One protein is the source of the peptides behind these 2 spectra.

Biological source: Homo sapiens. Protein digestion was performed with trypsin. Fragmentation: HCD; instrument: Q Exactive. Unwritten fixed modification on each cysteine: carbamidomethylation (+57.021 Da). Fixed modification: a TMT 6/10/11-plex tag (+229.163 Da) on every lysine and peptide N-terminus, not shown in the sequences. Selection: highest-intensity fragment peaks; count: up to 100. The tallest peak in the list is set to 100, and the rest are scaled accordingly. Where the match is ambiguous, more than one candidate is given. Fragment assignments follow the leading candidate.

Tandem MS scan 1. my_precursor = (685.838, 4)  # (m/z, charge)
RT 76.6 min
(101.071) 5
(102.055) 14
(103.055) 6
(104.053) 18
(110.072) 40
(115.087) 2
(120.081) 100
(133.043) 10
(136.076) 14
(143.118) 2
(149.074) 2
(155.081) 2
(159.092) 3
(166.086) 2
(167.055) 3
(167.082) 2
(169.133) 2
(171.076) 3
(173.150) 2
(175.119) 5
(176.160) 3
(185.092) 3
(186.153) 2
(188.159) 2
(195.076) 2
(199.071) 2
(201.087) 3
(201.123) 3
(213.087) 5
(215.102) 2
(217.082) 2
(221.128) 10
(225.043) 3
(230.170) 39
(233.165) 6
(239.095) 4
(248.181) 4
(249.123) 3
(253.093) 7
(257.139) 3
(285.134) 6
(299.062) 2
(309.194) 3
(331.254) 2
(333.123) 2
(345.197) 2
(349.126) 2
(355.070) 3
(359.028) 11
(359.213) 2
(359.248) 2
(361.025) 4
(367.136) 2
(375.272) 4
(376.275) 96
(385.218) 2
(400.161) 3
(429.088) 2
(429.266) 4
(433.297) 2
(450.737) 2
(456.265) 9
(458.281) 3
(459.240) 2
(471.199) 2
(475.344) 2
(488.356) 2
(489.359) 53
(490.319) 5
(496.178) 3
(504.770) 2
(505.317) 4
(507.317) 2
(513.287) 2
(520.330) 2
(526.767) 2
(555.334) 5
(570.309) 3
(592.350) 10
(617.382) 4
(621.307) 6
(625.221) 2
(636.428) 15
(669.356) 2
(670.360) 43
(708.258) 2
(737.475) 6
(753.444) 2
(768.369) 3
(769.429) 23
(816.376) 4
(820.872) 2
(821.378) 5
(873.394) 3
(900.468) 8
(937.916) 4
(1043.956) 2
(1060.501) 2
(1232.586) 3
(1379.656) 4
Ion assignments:
376.275 y1 +K
489.359 y2 +L
636.428 y3 +F
737.475 y4 +T
456.265 b2 +PE
555.334 b3 +V
670.360 b4 +D
769.429 b5 +V
900.468 b6 +M
1060.501 b7 +C
1232.586 b9 +TA
1379.656 b10 +F
816.376 b12++ +HD
873.394 b13++ +N
937.916 b14++ +E
359.248 y1-NH3
1043.956 b16-H2O++
215.102 internal VD
221.128 internal TF-CO
249.123 internal TF
253.093 internal HD
257.139 internal FH-CO
285.134 internal FH
333.123 internal CTA
367.136 internal HDN
400.161 internal FHD
471.199 internal AFHD
496.178 internal HDNE
102.055 imm(E)
104.053 imm(M)
110.072 imm(H)
120.081 imm(F)
133.043 imm(C(cam))
230.170 whole tag
Top candidate: PEVDVMCTAFHDNEETFLK [very high, 99%]

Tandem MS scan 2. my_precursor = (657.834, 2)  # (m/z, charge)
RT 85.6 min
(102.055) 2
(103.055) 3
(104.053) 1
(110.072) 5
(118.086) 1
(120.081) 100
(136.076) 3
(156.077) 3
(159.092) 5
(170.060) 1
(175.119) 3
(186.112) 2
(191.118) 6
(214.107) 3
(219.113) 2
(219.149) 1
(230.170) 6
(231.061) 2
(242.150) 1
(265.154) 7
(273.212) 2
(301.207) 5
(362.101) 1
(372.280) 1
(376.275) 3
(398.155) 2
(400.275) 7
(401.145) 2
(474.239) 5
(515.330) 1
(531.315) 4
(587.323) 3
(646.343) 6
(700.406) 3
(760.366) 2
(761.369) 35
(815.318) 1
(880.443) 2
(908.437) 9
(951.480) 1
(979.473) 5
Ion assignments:
118.086 y1 +V
265.154 y2 +F
301.207 b1 +A
400.275 b2 +V
531.315 b3 +M
646.343 b4 +D
761.369 b5 +D
908.437 b6 +F
979.473 b7 +A
273.212 a1
372.280 a2
880.443 a6
951.480 a7
191.118 internal FA-CO
219.113 internal FA
231.061 internal DD
362.101 internal MDD
104.053 imm(M)
120.081 imm(F)
230.170 whole tag
Top candidate: AVMDDFAAFV [very high, 99%]

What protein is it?
Albumin (ALB, P02768).

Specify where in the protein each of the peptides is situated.
PEVDVMCTAFHDNEETFLK (142-160), AVMDDFAAFV (570-579).

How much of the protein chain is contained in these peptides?
The protein has 609 residues and they cover 29 of them (5%).